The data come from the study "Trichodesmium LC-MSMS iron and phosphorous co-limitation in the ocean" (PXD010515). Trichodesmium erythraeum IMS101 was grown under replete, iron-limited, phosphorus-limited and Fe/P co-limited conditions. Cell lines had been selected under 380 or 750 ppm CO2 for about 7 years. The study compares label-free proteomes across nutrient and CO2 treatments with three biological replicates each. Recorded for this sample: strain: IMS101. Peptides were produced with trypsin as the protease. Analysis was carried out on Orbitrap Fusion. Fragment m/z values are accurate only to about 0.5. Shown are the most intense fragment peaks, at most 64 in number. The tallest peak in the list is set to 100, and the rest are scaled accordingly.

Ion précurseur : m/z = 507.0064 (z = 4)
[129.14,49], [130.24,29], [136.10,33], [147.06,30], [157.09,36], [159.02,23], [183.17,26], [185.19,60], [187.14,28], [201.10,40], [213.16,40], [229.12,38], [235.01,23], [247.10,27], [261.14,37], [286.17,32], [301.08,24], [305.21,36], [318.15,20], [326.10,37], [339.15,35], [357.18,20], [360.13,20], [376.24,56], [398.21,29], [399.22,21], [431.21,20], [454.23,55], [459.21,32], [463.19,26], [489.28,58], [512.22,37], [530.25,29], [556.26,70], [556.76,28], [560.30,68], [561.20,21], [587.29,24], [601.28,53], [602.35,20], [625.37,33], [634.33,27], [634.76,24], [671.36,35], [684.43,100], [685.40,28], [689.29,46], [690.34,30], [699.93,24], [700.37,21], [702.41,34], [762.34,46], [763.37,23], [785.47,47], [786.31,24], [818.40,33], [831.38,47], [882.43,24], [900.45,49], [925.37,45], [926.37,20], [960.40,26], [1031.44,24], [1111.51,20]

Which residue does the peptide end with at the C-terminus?
The residue is lysine (K).

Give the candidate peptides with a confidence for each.
VIMDAPMGVSVYHINHNK (secure, 99%)

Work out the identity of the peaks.
147.06 -> y1 +K; 261.14 -> y2 +N; 398.21 -> y3 +H; 512.22 -> y4 +N; 625.37 -> y5 +I; 762.34 -> y6 +H; 925.37 -> y7 +Y; 463.19 -> y7^2+; 1111.51 -> y9 +SV; 556.26 -> y9^2+; 634.33 -> y11^2+ +GV; 699.93 -> y12^2+ +M; 213.16 -> b2 +VI; 459.21 -> b4 +MD; 530.25 -> b5 +A; 129.14 -> y1-H2O; 185.19 -> a2; 431.21 -> a4; 136.10 -> imm(Y); 763.37 -> y6 iso1; 926.37 -> y7 iso1